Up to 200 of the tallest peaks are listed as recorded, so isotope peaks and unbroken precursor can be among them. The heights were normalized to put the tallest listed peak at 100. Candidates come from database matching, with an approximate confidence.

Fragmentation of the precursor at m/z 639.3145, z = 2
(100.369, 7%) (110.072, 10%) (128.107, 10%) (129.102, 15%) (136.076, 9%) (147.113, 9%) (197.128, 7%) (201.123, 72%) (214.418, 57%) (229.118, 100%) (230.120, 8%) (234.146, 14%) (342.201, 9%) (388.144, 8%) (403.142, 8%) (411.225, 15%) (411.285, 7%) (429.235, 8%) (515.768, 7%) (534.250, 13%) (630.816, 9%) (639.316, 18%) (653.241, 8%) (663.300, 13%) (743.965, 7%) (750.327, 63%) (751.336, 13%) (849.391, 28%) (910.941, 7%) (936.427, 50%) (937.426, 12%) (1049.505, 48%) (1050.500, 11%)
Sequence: VELSVSEGNESK (prob. 0.99)
Modified residues: none
Formula: C52H88N14O23
Calculated mass: 1276.6147 Da
Error: -0.2 ppm
Intensity explained: 77%
Backbone bonds with an ion: 8 of 11
From protein: Protein SQS1 (SQS1, P53866)
Location: 250-261
Organism: Saccharomyces cerevisiae
Precursor neutral mass: 1276.614 Da
Order not shown by the fragments: V1-E2, G8-E10
Peak assignments: 129.10 is y1-H2O | 147.11 is y1 | 201.12 is a2 | 229.12 is b2 | 230.12 is b2 iso1 | 234.15 is y2 | 342.20 is b3 | 388.14 is int SEGN | 411.23 is b4-H2O | 429.24 is b4 | 534.25 is y5 | 639.32 is precursor²⁺ | 663.30 is y6 | 750.33 is y7 | 751.34 is y7 iso1 | 849.39 is y8 | 936.43 is y9 | 937.43 is y9 iso1 | 1049.51 is y10 | 1050.50 is y10 iso1

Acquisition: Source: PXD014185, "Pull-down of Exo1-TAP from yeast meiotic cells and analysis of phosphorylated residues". The sample derives from Saccharomyces cerevisiae. Sample conditions: strain: VBD2070; material: meiotic cells; genotype: ndt80 deletion, Exo1-TAP, inducible CDC5; treatment: CDC5 induction; time: 8 h 15 min in meiosis (1 h 15 min after CDC5 induction); medium: sporulation medium; extract: Exo1-TAP pull-down, excised gel band. Proteins were subjected to digestion with trypsin. Spectra were recorded on Q Exactive HF-X using HCD fragmentation.